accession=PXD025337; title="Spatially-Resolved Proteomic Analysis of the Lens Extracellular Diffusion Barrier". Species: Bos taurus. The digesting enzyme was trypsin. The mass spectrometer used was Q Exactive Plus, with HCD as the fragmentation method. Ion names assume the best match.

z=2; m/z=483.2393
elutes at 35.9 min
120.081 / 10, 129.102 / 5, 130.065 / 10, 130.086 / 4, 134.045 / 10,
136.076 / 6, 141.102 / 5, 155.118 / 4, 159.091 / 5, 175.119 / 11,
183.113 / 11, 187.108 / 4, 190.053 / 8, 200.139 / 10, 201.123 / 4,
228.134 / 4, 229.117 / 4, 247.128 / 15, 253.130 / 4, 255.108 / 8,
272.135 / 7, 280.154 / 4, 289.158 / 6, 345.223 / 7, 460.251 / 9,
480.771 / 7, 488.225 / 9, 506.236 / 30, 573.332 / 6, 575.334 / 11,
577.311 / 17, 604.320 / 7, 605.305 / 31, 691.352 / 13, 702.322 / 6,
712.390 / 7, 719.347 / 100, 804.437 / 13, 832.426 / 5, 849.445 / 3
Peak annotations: y1 +D = 134.045; y2 +L = 247.128; b2 +DR = 272.135; b4 +FS = 506.236; b5 +V = 605.305; b6 +N = 719.347; b7 +L = 832.426; y2-H2O = 229.117; b2-NH3 = 255.108; b4-H2O = 488.225; b6-NH3 = 702.322; a5 = 577.311; a6 = 691.352; a7 = 804.437; int SV = 187.108; int NL-CO = 200.139; int NL = 228.134; Imm-F = 120.081
Best match: DRFSVNLD [99%]
Elemental formula: C41H64N12O15; Calculated mass: 964.4614 Da; Precursor mass error: +2.7 ppm; Matched intensity: 67%; Backbone bonds with an ion: 5 of 7; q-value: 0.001; Protein's organism: Bos taurus; Measured neutral mass: 964.464 Da; Specificity: one end was not made by the enzyme; Order not shown by the fragments: D1-R2, F3-S4